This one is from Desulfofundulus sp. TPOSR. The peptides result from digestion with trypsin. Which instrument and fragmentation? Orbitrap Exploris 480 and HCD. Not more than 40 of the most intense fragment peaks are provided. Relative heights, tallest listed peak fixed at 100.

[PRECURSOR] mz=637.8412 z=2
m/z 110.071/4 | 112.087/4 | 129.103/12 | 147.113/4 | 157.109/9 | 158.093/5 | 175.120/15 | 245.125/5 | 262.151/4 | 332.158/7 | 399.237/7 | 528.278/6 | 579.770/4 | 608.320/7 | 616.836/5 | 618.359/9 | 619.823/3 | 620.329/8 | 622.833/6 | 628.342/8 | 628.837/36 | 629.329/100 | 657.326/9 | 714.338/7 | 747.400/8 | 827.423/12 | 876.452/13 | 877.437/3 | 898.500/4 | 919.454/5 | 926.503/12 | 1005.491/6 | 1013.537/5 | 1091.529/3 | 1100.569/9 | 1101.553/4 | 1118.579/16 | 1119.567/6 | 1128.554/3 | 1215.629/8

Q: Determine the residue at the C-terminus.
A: Arginine, R.

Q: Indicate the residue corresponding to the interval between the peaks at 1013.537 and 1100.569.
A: Taking the difference yields 87.032, in agreement with serine (S), residue mass 87.032.

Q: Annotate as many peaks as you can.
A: y1 175.12 | y2 262.15 | y6 618.36 | y7 747.40 | y8 876.45 | y9 1005.49 | y10 1118.58 | b3 399.24 | b4 528.28 | b5 657.33 | b6 714.34 | b7 827.42 | b8 926.50 | b9 1013.54 | b10 1100.57 | y1-18 157.11 | y1-17 158.09 | y2-17 245.13 | y3-17 332.16 | y10-17 1101.55 | a8 898.50 | precursor-18^2 628.84 | precursor-17^2 629.33 | imm(R-17) 112.09

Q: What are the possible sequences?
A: RLEEEGLVSSR
Match probability: 0.99

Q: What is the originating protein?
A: PadR family transcriptional regulator (GFC01_01065, A0A6N7IMQ6, Desulfofundulus thermobenzoicus), residues 68 to 78.

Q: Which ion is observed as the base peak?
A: The ion at m/z 629.329 is precursor-17^2, corresponding to the whole peptide after loss of ammonia.

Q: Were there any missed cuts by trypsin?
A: Yes; the enzyme missed 1, after R1.

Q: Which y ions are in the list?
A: y1, y2, y6, y7, y8, y9 and y10.